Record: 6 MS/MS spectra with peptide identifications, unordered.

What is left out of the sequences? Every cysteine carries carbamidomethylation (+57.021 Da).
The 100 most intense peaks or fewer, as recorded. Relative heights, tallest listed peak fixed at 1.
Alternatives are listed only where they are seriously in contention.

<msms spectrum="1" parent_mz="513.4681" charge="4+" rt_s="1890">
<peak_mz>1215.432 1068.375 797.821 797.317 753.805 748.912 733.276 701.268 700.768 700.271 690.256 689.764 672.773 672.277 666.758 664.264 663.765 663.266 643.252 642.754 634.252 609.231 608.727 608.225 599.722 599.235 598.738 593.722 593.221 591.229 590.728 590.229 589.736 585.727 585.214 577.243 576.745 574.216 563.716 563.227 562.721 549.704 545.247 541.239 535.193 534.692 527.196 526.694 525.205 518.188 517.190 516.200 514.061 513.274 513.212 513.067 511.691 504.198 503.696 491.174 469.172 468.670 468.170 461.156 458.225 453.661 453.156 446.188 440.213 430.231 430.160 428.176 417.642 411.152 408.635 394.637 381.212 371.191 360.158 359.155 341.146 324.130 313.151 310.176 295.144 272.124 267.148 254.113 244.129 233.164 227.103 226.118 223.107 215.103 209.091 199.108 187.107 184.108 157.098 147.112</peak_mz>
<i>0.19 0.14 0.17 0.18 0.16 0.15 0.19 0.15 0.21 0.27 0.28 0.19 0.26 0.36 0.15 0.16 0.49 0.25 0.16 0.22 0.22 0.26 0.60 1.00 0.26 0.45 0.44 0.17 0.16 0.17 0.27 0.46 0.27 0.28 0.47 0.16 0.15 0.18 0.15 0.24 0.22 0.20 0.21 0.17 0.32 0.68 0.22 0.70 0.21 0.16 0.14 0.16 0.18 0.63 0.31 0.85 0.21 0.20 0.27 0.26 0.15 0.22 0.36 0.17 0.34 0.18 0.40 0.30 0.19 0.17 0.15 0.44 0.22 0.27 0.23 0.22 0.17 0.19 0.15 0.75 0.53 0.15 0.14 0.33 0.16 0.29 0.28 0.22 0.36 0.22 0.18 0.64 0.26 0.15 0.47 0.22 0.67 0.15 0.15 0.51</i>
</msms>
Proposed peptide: DKDVSYFFLNENCAYK plus a calcium ion in place of two protons (+37.947 Da), site not determined (prob. 90%)
Peak assignments: y(1) (147.112) | y(2) (310.176) | y(3) (381.212) | y(4) (541.239) | y(8)^2 (525.205) | y(9)^2 (598.738) | y(10)^2 (672.277) | y(11)^2 (753.805) | y(12)^2 (797.317) | b(2) (244.129) | b(3) (359.155) | b(4) (458.225) | b(5) (545.247) | y(8)-H2O^2 (516.200) | y(9)-H2O^2 (589.736) | y(9)-NH3^2 (590.229) | y(10)-H2O^2 (663.266) | y(10)-NH3^2 (663.765) | b(2)-H2O (226.118) | b(2)-NH3 (227.103) | b(3)-H2O (341.146) | b(4)-H2O (440.213) | a(4) (430.231) | b(3) 13C (360.158) | y(9)-NH3^2 13C (590.728) | y(9)-NH3^2 13C2 (591.229) | y(9)^2 13C (599.235) | y(10)-NH3^2 13C (664.264) | y(10)^2 13C (672.773) | y(12)^2 13C (797.821)

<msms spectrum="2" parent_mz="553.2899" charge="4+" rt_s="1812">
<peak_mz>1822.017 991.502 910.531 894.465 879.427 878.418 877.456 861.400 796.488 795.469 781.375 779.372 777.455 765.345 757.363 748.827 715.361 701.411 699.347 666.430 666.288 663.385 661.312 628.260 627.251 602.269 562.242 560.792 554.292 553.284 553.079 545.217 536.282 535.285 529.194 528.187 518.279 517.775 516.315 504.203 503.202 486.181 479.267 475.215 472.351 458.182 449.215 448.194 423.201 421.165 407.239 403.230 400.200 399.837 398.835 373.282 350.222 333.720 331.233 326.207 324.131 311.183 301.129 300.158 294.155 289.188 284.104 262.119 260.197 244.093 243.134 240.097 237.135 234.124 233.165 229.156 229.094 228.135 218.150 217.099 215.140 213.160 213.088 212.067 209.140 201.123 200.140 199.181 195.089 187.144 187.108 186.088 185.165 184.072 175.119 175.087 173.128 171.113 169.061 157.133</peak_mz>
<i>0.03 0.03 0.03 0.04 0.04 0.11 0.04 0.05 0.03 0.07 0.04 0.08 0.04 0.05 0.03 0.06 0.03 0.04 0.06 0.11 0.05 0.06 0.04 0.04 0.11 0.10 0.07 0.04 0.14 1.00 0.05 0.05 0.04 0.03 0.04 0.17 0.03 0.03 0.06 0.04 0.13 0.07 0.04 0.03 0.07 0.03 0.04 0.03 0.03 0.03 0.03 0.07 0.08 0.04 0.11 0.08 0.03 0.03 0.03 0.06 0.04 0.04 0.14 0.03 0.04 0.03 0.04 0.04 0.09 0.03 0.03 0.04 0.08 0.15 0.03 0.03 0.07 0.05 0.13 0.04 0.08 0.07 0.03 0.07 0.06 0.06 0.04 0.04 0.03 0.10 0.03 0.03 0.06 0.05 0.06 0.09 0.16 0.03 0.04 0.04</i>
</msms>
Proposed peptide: NFYHVLEGINNNEGHVLIK (prob. 99%)
Peak assignments: y(2) (260.197) | y(3) (373.282) | y(3)^2 (187.144) | y(4) (472.351) | y(6) (666.430) | y(6)^2 (333.720) | y(7) (795.469) | b(2) (262.119) | b(4) (562.242) | b(5) (661.312) | y(7)-H2O (777.455) | y(10)-NH3^2 (560.792) | b(4)-NH3 (545.217) | b(6)-NH3 (757.363) | b(12)-H2O^2 (699.347) | b(15)-NH3^2 (861.400) | a(2) (234.124) | int(GHV) (294.155) | int(LEG) (300.158) | int(EGH) (324.131) | int(HVL) (350.222) | int(YHV) (400.200) | int(GHVL) (407.239) | int(EGHV) (423.201)

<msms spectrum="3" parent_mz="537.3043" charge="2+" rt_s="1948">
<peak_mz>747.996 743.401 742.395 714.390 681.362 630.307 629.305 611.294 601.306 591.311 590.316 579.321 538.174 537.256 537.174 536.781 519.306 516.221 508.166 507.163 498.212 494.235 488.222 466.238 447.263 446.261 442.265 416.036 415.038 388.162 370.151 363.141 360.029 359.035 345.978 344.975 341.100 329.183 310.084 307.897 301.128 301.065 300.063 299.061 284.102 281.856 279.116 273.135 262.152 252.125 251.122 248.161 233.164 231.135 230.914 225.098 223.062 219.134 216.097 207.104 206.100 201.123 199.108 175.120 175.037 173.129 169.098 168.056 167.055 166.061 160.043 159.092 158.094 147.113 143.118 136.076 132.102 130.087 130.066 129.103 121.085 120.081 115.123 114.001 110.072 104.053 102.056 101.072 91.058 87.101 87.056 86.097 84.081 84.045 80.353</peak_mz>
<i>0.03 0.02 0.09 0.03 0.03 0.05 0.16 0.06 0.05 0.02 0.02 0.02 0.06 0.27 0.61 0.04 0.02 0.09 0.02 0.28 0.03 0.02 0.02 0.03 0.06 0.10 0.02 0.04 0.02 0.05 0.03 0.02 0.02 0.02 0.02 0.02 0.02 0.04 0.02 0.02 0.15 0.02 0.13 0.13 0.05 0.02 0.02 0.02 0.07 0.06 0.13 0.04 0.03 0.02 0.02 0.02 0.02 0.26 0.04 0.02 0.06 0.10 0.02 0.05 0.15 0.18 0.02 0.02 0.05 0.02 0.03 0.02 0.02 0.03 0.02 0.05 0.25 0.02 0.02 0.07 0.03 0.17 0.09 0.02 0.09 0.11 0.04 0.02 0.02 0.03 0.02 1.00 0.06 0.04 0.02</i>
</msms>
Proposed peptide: YHSQLIISL (prob. 99%)
Peak assignments: y(1) (132.102) | y(2) (219.134) | b(2) (301.128) | b(3) (388.162) | b(4) (516.221) | b(5) (629.305) | b(6) (742.395) | y(2)-H2O (201.123) | b(3)-H2O (370.151) | b(4)-H2O (498.212) | b(5)-H2O (611.294) | a(2) (273.135) | a(4) (488.222) | a(5) (601.306) | a(6) (714.390) | int(SQ) (216.097) | int(HS) (225.098) | int(SQL) (329.183) | int(SQLI) (442.265) | int(HSQL) (466.238) | imm. Q-NH3 (84.045) | imm. L/I (86.097) | imm. Q (101.072) | imm. H (110.072) | imm. Y (136.076) | imm. L/I 13C (87.101) | b(5) 13C (630.307) | b(6) 13C (743.401)

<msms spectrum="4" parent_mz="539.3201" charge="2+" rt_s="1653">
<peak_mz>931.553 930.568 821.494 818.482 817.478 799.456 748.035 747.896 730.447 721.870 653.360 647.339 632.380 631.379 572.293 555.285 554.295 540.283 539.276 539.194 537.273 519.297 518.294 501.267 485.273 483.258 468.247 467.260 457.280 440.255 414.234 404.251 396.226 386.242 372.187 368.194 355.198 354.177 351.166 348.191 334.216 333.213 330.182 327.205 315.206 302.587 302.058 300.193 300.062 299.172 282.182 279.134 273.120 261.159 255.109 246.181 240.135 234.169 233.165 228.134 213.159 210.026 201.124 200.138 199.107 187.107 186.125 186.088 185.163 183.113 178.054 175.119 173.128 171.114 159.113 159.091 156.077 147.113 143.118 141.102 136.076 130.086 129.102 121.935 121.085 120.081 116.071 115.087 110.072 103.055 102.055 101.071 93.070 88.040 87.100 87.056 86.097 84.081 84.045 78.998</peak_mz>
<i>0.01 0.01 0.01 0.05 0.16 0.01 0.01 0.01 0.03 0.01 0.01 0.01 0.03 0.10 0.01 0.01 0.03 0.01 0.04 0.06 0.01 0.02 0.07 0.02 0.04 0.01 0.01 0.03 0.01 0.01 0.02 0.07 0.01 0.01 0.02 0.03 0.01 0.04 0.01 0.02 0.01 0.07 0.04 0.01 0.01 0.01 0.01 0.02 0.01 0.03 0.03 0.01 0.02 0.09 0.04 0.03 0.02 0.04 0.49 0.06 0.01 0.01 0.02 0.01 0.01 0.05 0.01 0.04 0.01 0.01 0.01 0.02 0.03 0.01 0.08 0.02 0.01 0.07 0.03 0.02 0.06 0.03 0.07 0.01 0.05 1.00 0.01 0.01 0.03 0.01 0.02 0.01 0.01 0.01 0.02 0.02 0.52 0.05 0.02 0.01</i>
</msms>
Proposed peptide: FLSVINASVK (prob. 99%)
Peak assignments: y(1) (147.113) | y(2) (246.181) | y(3) (333.213) | y(4) (404.251) | y(5) (518.294) | y(6) (631.379) | y(7) (730.447) | y(8) (817.478) | y(9) (930.568) | b(2) (261.159) | b(3) (348.191) | y(1)-H2O (129.102) | y(1)-NH3 (130.086) | y(3)-H2O (315.206) | y(4)-H2O (386.242) | y(5)-NH3 (501.267) | b(3)-H2O (330.182) | a(2) (233.165) | int(SV-CO) (159.113) | int(LS-CO) (173.128) | int(LS-H2O) (183.113) | int(VI-CO) (185.163) | int(NA) (186.088) | int(SV) (187.107) | int(IN-CO) (200.138) | int(LS) (201.124) | int(VI) (213.159) | int(IN) (228.134) | int(NAS-H2O) (255.109) | int(NAS) (273.120) | int(LSV-H2O) (282.182) | int(INA) (299.172) | int(LSV) (300.193) | int(VIN) (327.205) | int(NASV) (372.187) | int(SVIN) (414.234) | imm. K-NH3 (84.081) | imm. L/I (86.097) | imm. N (87.056) | imm. F (120.081) | imm. L/I 13C (87.100) | imm. F 13C (121.085) | a(2) 13C (234.169) | y(3) 13C (334.216) | y(5) 13C (519.297) | y(6) 13C (632.380) | y(8) 13C (818.482)

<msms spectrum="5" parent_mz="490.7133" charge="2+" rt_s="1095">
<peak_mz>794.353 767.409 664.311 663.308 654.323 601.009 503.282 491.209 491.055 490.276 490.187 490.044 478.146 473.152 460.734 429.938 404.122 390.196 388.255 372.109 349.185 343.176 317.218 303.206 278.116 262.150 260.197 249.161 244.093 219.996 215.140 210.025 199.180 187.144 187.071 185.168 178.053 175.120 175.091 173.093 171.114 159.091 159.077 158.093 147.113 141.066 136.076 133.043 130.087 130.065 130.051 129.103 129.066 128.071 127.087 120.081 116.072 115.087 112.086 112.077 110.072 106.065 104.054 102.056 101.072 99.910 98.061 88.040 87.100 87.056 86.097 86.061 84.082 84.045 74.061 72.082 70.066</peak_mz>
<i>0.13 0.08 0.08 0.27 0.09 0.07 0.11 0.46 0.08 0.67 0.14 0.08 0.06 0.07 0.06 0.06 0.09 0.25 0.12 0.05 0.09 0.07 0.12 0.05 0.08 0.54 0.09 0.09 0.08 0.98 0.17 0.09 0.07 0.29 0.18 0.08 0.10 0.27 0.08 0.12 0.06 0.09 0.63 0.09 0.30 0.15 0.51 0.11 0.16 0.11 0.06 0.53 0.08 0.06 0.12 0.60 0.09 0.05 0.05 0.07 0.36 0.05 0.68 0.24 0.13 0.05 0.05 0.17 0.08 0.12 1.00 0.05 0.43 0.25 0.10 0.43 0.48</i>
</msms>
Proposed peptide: DAMCDAGLK (prob. 98%)
Peak assignments: y(1) (147.113) | y(2) (260.197) | y(3) (317.218) | y(4) (388.255) | y(5) (503.282) | y(6) (663.308) | y(7) (794.353) | b(2) (187.071) | b(4) (478.146) | y(1)-H2O (129.103) | y(1)-NH3 (130.087) | a(1) (88.040) | a(2) (159.077) | int(DAG) (244.093) | int(CDAG) (404.122) | imm. K-NH3 (84.082) | imm. L/I (86.097) | imm. M (104.054) | imm. C(cam) (133.043) | imm. L/I 13C (87.100) | y(6) 13C (664.311)

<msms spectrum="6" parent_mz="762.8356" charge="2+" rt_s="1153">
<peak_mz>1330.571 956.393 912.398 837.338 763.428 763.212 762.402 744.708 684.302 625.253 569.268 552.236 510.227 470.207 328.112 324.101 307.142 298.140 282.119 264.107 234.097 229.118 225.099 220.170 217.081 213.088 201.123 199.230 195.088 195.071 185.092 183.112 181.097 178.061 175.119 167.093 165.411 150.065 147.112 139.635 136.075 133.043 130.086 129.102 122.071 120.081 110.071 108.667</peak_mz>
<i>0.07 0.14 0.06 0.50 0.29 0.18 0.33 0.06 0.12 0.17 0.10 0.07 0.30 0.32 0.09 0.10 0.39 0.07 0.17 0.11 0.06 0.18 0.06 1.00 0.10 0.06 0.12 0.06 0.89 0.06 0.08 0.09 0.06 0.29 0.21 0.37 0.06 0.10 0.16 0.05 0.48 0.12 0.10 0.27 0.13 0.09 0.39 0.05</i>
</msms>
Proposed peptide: GHSTTELDDVYCK (prob. 99%)
Peak assignments: y(1) (147.112) | y(2) (307.142) | y(3) (470.207) | y(4) (569.268) | y(5) (684.302) | y(7) (912.398) | y(11) (1330.571) | b(2) (195.088) | b(3) (282.119) | b(9) (956.393) | y(1)-H2O (129.102) | y(1)-NH3 (130.086) | y(4)-NH3 (552.236) | b(3)-H2O (264.107) | a(2) (167.093) | int(LD-CO) (201.123) | int(HS) (225.099) | int(LD) (229.118) | int(YC) (324.101) | imm. H (110.071) | imm. C(cam) (133.043) | imm. Y (136.075)

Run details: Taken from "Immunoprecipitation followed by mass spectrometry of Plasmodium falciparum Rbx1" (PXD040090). The sample is from Plasmodium falciparum 3D7. Recorded for this sample: treatment: Myc-Trap immunoprecipitation; extract: anti-Myc immunoprecipitate eluate. Protein cleavage by trypsin. Instrument and fragmentation method: Q Exactive HF, HCD.